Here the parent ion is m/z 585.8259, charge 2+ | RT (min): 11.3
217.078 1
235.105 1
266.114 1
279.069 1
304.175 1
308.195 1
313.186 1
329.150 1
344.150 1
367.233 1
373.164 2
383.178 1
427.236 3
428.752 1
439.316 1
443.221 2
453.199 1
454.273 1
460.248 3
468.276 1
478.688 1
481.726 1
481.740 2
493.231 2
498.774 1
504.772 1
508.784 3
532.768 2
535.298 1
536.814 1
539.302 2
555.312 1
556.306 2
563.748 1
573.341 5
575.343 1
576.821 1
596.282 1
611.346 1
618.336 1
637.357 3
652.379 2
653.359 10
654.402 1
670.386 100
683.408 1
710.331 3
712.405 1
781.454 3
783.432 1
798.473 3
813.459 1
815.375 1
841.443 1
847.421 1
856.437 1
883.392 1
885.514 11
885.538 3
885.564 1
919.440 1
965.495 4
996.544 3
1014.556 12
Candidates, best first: {"GVESKPLVGER": "high, 99%"}
Precursor mass error: -2.7 ppm | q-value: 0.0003 | Protein match: Fibronectin (LOC113044581, A0A6P6JME4) | Protein positions: 984-994 | Observed mass: 1169.637 Da
Annotated peaks:
460.248  y(4)
573.341  y(5)
670.386  y(6)
798.473  y(7)
885.514  y(8)
1014.556  y(9)
996.544  b(10)
498.774  b(10) 2+
344.150  y(3)-NH3
443.221  y(4)-NH3
556.306  y(5)-NH3
652.379  y(6)-H2O
653.359  y(6)-NH3
781.454  y(7)-NH3
576.821  precursor-H2O 2+
313.186  int(SKP)
367.233  int(PLVG)

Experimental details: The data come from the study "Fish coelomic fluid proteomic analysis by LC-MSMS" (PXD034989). Proteins were subjected to digestion with trypsin. Mass spectrometer: timsTOF Pro.